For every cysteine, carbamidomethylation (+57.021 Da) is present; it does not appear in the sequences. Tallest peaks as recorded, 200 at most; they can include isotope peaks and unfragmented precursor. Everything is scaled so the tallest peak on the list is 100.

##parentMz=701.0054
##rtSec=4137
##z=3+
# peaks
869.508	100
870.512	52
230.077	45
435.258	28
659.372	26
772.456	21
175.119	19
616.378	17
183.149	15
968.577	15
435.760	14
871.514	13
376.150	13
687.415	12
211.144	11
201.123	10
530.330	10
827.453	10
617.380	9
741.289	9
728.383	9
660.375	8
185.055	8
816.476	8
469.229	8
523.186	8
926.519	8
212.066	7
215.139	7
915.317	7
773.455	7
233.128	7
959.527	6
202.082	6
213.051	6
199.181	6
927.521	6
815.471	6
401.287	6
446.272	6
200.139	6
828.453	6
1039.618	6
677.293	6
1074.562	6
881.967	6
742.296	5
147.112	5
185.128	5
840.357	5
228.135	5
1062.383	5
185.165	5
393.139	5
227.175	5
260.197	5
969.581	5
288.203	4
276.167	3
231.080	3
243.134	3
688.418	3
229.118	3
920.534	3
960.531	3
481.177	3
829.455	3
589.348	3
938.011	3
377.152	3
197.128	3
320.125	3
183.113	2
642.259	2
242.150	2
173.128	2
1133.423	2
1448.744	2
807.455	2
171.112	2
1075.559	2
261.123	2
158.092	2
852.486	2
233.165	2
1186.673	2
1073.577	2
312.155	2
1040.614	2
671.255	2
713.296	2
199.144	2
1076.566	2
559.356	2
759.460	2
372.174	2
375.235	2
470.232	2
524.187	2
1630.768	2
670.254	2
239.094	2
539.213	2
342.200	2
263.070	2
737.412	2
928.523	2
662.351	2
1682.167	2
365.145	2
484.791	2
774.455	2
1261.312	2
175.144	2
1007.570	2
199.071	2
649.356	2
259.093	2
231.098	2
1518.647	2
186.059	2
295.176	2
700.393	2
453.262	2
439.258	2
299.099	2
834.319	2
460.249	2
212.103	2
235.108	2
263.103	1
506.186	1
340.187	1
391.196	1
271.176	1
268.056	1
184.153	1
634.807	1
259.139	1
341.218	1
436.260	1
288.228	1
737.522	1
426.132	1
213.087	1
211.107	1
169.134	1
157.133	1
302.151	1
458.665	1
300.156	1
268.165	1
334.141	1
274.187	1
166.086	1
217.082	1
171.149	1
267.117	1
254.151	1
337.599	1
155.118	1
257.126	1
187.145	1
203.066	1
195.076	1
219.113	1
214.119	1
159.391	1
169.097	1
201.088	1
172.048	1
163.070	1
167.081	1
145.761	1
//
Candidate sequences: {"DNYPYN[+0.9840]M[+15.9949]FAVPLEEIIR": "confident, 98%"}
Mods: deamidation on N6 and oxidation on M7
Formula: C96H141N21O30S
Precursor error: +3.3 ppm
Share of listed intensity explained: 65%
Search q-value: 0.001
From protein: Phenylacetate-coenzyme A ligase (TEPIRE1_0787, F4LWL2)
Order taken from the database: D1-N2, P4-Y5, N6-M7
Assignments: 175.119 = y1, 288.203 = y2, 401.287 = y3, 530.330 = y4, 659.372 = y5, 772.456 = y6, 869.508 = y7, 435.258 = y7^2, 968.577 = y8, 484.791 = y8^2, 1039.618 = y9, 1186.673 = y10, 1448.744 = y12, 230.077 = b2, 393.139 = b3, 915.317 = b7, 1062.383 = b8, 1133.423 = b9, 158.092 = y1-NH3, 271.176 = y2-NH3, 852.486 = y7-NH3, 212.066 = b2-H2O, 213.051 = b2-NH3, 202.082 = a2, 365.145 = a3, 169.134 = VP-CO internal, 171.112 = AV internal, 183.149 = PL-CO internal, 197.128 = VP internal, 199.181 = II-CO internal, 211.144 = PL internal, 215.139 = LE-CO internal, 219.113 = FA internal, 227.175 = II internal, 231.098 = EE-CO internal, 233.128 = YP-CO internal, 243.134 = LE internal, 259.093 = EE internal, 261.123 = YP internal, 263.070 = N[+0.9840]M[+15.9949] internal, 268.165 = AVP internal, 340.187 = PLE internal, 372.174 = LEE internal, 376.150 = PYN[+0.9840] internal, 426.132 = YN[+0.9840]M[+15.9949] internal, 439.258 = VPLE internal, 469.229 = PLEE internal, 481.177 = N[+0.9840]M[+15.9949]FA internal, 523.186 = PYN[+0.9840]M[+15.9949] internal, 539.213 = YPYN[+0.9840] internal, 670.254 = PYN[+0.9840]M[+15.9949]F internal, 741.289 = PYN[+0.9840]M[+15.9949]FA internal, 184.153 = PL-CO internal isotope, 231.080 = b2 isotope, 377.152 = PYN[+0.9840] internal isotope, 435.760 = y7^2 isotope, 436.260 = y7^2 2nd isotope, 470.232 = PLEE internal isotope, 524.187 = PYN[+0.9840]M[+15.9949] internal isotope, 660.375 = y5 isotope, 742.296 = PYN[+0.9840]M[+15.9949]FA internal isotope, 773.455 = y6 isotope, 774.455 = y6 2nd isotope, 870.512 = y7 isotope, 871.514 = y7 2nd isotope, 969.581 = y8 isotope, 1040.614 = y9 isotope

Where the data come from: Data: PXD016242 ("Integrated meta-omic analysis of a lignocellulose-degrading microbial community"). Sample details: organism: SEM1b microbial consortium (Ruminiclostridium thermocellum, Coprothermobacter proteolyticus, Methanothermobacter thermautotrophicus and others); material: cells from culture; medium: spruce cellulose medium; time: 23 h. Protease: trypsin. MS/MS on Q Exactive, fragmentation by HCD.